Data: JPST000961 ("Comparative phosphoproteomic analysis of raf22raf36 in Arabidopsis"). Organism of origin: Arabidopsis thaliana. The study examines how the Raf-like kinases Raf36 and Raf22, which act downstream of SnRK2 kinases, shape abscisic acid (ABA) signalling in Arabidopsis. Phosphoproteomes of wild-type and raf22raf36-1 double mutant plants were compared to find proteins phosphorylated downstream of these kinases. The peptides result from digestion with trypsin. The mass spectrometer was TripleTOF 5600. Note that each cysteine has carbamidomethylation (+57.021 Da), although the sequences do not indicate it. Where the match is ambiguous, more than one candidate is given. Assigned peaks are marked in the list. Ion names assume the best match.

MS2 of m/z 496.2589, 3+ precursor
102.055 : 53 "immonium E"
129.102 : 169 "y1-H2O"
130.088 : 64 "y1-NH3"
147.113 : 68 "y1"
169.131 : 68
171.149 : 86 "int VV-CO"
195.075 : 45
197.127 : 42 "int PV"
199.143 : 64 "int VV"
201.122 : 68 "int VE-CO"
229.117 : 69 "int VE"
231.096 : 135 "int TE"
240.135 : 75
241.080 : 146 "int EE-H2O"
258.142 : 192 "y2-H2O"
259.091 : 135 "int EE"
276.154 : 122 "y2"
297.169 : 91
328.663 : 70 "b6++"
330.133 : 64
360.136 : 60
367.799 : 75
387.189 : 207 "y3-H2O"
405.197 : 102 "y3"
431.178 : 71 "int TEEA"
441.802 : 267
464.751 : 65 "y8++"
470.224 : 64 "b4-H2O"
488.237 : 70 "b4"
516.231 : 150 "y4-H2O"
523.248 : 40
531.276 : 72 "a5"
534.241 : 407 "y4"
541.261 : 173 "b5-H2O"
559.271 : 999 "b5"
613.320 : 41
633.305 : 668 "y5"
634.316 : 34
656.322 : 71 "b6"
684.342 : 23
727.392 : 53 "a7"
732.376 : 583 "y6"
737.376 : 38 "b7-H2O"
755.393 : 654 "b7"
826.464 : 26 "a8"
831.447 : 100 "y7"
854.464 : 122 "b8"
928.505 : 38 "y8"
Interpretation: KTEEAPVVVEEEK, probability 99%
Mods: none
Elemental formula: C64H107N15O25
Intensity explained: 88%
Observed mass: 1485.755 Da
Residues whose order the peaks leave open: K1-E4